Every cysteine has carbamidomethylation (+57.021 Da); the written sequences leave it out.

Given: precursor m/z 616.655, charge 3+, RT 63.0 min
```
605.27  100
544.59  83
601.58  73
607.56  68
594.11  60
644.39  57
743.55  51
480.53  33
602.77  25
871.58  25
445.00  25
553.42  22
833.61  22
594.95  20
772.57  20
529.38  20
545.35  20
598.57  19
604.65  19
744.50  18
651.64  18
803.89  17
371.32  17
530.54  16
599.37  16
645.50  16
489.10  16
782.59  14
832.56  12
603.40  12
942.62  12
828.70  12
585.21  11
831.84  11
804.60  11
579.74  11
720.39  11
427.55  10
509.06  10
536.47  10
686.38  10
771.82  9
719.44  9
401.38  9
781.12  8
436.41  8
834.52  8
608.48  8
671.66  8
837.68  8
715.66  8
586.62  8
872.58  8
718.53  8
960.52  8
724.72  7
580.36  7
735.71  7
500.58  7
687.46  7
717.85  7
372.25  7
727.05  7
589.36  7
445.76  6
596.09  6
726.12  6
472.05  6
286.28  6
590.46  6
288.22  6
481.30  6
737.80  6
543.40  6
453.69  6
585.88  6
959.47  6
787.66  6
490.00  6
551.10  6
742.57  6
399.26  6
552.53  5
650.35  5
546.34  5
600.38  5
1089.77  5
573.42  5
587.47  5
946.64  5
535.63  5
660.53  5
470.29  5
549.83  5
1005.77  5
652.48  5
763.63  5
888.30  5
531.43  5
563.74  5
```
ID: QIHQHDFAQVDQLIR (99%)
Mods: none
Calculated monoisotopic mass: 1846.9438 Da
Matched intensity: 28%
Backbone bonds with an ion: 7 of 14
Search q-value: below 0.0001
From protein: Uncharacterized protein (NWMN_0755, A0A0H3KBL5)
Taxon: Staphylococcus aureus
Annotated peaks: 288.22 (y2), 401.38 (y3), 436.41 (y7^2), 445.00 (b7-H2O^2), 480.53 (b8-H2O^2), 529.38 (y4), 536.47 (y9-H2O^2 or y13^3), 553.42 (b9^2), 594.11 (b10-H2O^2 or y10-H2O^2), 644.39 (y5 or b5), 743.55 (y6), 744.50 (y6+i), 781.12 (b13^2), 803.89 (y13^2), 828.70 (b14-H2O^2), 871.58 (y7), 872.58 (y7+i), 942.62 (y8), 959.47 (b8-H2O)

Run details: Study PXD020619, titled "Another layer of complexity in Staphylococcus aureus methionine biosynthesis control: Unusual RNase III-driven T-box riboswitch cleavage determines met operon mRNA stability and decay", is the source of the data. The material is from Staphylococcus aureus subsp. aureus str. Newman. Sample details: strain: Newman; material: cells; medium: chemically defined medium without methionine; treatment: methionine addition after methionine deprivation; dose: 10 mM methionine; time: 60 min after methionine addition; method: Orbitrap Elite, label-free. Digestion was done with trypsin. Tandem mass spectra were obtained by CID. Fragments were measured at unit resolution, so match them within 0.5 m/z.